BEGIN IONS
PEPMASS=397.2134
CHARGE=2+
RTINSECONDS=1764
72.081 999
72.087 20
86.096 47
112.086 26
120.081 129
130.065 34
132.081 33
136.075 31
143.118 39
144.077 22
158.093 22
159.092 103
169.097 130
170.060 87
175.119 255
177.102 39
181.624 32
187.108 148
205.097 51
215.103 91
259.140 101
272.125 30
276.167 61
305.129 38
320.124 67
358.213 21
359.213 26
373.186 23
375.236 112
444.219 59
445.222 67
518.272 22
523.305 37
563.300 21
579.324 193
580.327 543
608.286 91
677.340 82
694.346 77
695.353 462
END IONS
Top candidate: VDGFVTR (0.99)
Chemical formula: C35H56N10O11
Error: -1.0 ppm
Cleavages seen: 6 of 6
Measured neutral mass: 792.412 Da
Termini: one end was not made by the enzyme
Order not fixed by the main ion series: none
Peak labels: imm. V (72.081), imm. R-NH3 (112.086), imm. F (120.081), y1-NH3 (158.093), y1 (175.119), internal GF-CO (177.102), a2 (187.108), internal GF (205.097), b2 (215.103), y2-NH3 (259.140), b3 (272.125), y2 (276.167), internal DGF (320.124), y3-NH3 (358.213), y3 (375.236), y5 (579.324), y6 (694.346)

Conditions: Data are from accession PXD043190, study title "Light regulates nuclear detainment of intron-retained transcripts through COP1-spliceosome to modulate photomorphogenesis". The sample analysed here came from Arabidopsis thaliana. Recorded for this sample: genotype: DCS1 overexpression (YFP tag); treatment: immunoprecipitation bait DCS1 (YFP tag). Enzymatic digestion was performed using trypsin. The peptide ions were fragmented by HCD; the mass spectrometer was Orbitrap Fusion.